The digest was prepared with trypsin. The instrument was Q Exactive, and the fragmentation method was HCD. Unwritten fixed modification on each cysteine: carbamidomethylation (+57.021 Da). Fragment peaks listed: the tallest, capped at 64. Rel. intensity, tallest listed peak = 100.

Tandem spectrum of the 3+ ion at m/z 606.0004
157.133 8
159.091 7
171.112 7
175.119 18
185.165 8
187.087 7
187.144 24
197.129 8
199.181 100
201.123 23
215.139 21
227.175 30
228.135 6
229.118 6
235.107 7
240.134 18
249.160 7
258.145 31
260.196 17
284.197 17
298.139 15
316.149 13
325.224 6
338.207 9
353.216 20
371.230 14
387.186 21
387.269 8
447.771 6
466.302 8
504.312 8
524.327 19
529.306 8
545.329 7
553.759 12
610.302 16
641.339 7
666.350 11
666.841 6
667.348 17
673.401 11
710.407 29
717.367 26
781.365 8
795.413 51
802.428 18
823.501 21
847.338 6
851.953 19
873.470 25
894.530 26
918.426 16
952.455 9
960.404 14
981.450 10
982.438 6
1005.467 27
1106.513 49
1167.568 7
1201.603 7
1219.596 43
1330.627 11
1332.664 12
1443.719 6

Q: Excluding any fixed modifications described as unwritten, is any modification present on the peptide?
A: No modifications to list.

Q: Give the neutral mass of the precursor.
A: Subtract 1.00728 from the m/z and multiply the result by 3: 1814.979 Da.

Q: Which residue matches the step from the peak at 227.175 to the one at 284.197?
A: The difference is 57.022, which corresponds to glycine (G), residue mass 57.021.

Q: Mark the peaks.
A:
- y2, 260.20
- y5, 666.35
- y6, 781.37
- y7, 918.43
- y8, 1005.47
- y9, 1106.51
- y9++, 553.76
- y10, 1219.60
- y10++, 610.30
- y11++, 666.84
- y12++, 717.37
- y14++, 795.41
- y15++, 851.95
- b2, 227.18
- b3, 284.20
- b5-H2O, 466.30
- a2, 199.18
- LG internal, 171.11
- TI-CO internal, 187.14
- TI-H2O internal, 197.13
- VT internal, 201.12
- TI internal, 215.14
- GVT-H2O internal, 240.13
- GVT internal, 258.15
- LGVT internal, 371.23

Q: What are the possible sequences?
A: ILGVTILTSHDENYIK 99%

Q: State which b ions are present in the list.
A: b2 and b3.

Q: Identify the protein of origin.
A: Orotidine 5'-phosphate decarboxylase (pyrF, O67520), residues 110 to 125.

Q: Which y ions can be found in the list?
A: y2, y5, y6, y7, y8, y9, y10, y11, y12, y14 and y15.

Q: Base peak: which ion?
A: The m/z 199.181 peak is a2, meaning the first 2 residues (IL), charge 1+, minus CO.